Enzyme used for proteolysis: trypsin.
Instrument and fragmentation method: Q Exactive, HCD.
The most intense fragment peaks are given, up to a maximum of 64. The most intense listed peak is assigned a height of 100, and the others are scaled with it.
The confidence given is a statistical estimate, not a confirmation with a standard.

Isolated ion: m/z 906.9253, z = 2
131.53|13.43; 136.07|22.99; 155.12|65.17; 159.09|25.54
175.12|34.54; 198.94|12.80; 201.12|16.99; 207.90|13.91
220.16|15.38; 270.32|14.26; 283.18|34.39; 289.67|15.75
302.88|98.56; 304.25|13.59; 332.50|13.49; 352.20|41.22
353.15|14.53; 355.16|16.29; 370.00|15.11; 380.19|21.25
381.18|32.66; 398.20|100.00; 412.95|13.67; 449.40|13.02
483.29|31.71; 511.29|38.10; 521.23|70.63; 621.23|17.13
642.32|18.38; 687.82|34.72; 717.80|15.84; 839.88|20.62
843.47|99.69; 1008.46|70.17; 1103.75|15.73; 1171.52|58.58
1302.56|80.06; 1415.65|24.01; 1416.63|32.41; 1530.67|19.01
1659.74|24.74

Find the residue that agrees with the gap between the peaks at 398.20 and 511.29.
The residue matching the gap of 113.09 is leucine or isoleucine (L/I), residue mass 113.08.

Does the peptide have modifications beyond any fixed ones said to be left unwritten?
Yes; an acetaldehyde adduct on the N-terminus and carbamidomethylation on C13.

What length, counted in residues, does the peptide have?
Residue count: 15.

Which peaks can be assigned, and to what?
| m/z | ion |
|---|---|
| 136.07 | imm(Y) |
| 155.12 | b1 |
| 159.09 | imm(W) |
| 175.12 | y1 |
| 283.18 | b3 |
| 380.19 | b4-H2O |
| 381.18 | b4-NH3 |
| 398.20 | b4 |
| 483.29 | a5 |
| 511.29 | b5 |
| 521.23 | y3 |
| 1008.46 | y8 |
| 1171.52 | y9 |
| 1302.56 | y10 |
| 1415.65 | y11 |
| 1530.67 | y12 |

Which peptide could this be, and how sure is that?
[+26.0157]-KGADIMYTGTLDC[+57.0215]WR, 90%

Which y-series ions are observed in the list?
y1, y3, y8, y9, y10, y11 and y12.

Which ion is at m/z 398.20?
The annotation at m/z 398.20 is b4, which stands for the first 4 residues (KGAD), charge 1+.